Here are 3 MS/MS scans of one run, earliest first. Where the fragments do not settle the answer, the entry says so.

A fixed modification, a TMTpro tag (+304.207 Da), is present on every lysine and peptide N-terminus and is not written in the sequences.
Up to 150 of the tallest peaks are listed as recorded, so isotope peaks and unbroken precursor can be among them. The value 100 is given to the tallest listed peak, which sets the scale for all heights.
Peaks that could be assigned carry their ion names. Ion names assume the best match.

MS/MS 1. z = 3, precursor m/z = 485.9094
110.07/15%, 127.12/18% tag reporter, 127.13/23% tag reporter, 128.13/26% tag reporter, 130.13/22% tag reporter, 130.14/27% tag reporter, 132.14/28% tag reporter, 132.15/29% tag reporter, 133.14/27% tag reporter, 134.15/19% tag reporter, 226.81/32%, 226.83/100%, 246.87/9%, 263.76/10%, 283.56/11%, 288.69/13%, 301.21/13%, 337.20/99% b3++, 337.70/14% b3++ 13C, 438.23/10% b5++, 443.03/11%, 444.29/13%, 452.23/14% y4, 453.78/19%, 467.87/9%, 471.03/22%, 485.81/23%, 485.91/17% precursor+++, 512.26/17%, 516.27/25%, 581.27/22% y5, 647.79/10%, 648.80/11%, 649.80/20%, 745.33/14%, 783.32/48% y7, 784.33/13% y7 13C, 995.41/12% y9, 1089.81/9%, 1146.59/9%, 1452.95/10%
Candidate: RPN[+0.9840]SDEGYGR
Probability: 75%
Close rivals: -
Measured neutral mass: 1454.706 Da

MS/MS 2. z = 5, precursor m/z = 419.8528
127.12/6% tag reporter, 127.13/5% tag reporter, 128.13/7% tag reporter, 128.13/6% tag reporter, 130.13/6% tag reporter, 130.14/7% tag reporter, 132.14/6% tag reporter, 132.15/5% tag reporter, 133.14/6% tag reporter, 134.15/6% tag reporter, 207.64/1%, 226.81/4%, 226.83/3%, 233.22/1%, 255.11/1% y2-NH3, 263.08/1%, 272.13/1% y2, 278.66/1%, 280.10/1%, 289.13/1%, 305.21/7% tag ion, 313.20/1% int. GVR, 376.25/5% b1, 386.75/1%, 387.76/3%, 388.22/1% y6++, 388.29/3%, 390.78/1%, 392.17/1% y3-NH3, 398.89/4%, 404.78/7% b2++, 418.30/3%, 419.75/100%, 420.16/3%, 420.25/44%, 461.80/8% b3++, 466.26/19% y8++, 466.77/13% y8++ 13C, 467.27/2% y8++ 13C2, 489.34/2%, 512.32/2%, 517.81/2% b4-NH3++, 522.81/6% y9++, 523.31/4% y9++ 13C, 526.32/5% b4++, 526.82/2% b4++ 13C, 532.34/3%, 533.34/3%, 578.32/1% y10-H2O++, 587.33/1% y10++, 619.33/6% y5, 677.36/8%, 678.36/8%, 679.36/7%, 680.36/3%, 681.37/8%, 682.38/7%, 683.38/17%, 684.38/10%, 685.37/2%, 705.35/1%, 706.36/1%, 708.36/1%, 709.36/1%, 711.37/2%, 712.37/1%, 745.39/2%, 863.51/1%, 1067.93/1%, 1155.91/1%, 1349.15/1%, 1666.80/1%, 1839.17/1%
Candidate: AKNEIGVRPLHD[-18.0106]R
Probability: 85%
Close rivals: -
Mass error: -1.5 ppm
Measured neutral mass: 2094.228 Da
Order not shown by the fragments: G6-V7, P9-H11, D12-R13

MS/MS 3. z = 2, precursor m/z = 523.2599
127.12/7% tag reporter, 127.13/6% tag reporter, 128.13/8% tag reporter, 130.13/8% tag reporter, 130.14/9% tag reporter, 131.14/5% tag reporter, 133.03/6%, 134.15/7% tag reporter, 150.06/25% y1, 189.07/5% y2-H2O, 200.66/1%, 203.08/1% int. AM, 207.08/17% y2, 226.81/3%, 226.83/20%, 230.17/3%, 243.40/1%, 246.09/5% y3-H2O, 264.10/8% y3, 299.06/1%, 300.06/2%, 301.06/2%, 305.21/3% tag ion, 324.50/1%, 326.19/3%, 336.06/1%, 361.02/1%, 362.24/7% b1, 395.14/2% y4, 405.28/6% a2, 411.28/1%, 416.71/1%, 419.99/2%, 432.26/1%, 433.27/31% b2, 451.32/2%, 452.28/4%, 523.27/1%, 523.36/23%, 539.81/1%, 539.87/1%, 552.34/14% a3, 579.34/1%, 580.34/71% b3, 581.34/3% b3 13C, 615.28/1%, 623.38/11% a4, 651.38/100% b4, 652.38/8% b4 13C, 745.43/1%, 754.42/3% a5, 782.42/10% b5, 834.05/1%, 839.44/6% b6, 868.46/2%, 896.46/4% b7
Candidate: GAFAMGGM
Probability: 99%
Close rivals: -
Mass error: -0.4 ppm
Measured neutral mass: 1044.505 Da
Order not shown by the fragments: none

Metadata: enzyme=trypsin. Spectrometer: Orbitrap Fusion Lumos.